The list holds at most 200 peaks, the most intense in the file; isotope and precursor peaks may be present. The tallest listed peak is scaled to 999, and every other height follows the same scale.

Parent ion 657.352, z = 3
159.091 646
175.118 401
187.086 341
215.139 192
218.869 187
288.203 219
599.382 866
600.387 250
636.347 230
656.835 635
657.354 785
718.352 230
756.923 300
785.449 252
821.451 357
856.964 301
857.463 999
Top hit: no peptide assigned
Observed mass: 1969.034 Da

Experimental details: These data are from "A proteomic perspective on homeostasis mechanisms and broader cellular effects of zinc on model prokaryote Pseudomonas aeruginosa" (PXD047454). The sample derives from Pseudomonas aeruginosa PAO1. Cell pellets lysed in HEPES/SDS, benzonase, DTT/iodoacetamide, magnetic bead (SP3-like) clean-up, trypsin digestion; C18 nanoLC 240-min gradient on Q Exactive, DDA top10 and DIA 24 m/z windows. Proteins were proteolysed with trypsin. Instrument | Q Exactive.